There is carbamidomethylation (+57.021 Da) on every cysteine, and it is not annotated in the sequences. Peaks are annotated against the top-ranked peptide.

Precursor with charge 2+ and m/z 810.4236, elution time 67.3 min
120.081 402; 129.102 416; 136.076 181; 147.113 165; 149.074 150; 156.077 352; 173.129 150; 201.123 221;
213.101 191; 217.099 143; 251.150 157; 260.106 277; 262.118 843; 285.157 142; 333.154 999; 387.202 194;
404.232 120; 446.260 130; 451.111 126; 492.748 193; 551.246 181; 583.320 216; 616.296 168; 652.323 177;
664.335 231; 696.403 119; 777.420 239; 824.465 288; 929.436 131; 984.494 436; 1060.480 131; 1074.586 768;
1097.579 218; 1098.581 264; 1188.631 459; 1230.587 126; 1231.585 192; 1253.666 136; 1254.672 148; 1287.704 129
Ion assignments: y1 +K = 147.113 | y5 = 551.246 | y6 +L = 664.335 | y7 +I = 777.420 | y10 +PTV = 1074.586 | y11 +N = 1188.631 | y12 +V = 1287.704 | b2 +FN = 262.118 | b3 +A = 333.154 | y1-H2O = 129.102 | internal TV-CO = 173.129 | internal TV = 201.123 | internal NAV = 285.157 | Imm-F = 120.081
Candidates:
* FNAVNPTVILTDMGK [99%]
Calculated mass: 1618.8389 Da
Matched intensity: 52%
Protein match: Ketoreductase domain-containing protein (PSYICH_LOCUS8297, A0A9P0CQE6)
Protein's organism: Psylliodes chrysocephalus
Precursor neutral mass: 1618.833 Da

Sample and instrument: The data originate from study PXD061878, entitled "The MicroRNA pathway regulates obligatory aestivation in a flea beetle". The sample analysed here came from Psylliodes chrysocephalus. Enzyme used for proteolysis: trypsin. Mass spectrometer Q Exactive, fragmentation HCD.